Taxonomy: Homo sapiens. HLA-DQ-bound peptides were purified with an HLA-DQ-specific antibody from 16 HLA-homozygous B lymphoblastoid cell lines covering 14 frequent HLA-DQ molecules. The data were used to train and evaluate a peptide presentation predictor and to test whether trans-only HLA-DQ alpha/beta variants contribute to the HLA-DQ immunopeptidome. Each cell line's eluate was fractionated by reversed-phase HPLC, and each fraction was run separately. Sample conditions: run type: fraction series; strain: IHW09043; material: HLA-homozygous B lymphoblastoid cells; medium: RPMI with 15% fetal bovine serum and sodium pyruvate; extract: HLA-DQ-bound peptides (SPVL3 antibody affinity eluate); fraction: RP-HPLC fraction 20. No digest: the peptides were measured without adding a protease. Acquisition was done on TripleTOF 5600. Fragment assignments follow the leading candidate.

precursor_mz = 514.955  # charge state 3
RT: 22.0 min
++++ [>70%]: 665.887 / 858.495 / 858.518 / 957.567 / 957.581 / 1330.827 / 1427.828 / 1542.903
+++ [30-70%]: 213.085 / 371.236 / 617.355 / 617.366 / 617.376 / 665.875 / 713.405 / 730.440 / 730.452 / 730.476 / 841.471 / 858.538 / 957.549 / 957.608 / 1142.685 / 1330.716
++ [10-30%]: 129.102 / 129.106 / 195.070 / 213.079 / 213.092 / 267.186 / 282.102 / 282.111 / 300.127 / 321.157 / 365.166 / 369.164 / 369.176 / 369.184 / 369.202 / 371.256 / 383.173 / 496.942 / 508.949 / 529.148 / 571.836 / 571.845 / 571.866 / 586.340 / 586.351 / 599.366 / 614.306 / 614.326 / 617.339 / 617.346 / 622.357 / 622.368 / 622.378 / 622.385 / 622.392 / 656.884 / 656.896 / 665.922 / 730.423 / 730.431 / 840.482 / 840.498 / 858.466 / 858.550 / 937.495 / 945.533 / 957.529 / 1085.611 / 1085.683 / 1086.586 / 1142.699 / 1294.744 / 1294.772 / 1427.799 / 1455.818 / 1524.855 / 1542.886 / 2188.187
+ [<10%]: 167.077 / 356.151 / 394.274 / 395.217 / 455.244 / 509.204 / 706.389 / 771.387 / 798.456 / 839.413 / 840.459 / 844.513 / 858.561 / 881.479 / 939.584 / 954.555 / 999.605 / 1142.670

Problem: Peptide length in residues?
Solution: 14 residues in total.

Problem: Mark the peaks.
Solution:
617.366	y5
730.440	y6 +L
858.495	y7 +Q
957.567	y8 +V
1085.683	y9 +K
1142.685	y10 +G
571.845	y10(2+)
622.368	y11(2+) +T
665.887	y12(2+) +S
1427.828	y13 +P
213.085	b2 +DP
706.389	b13(2+)
713.405	y6-NH3
840.498	y7-H2O
841.471	y7-NH3
656.884	y12-H2O(2+)
282.111	b3-H2O
455.244	b9-NH3(2+)
508.949	p-H2O(3+)
371.236	internal LTR

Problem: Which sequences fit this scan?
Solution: DPSTGKVQLTRDII
Assignment confidence: high, 99%

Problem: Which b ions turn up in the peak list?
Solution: b2 and b13.

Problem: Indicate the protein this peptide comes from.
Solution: Synaptotagmin-11 (SYT11, Q9BT88), residues 269 to 282.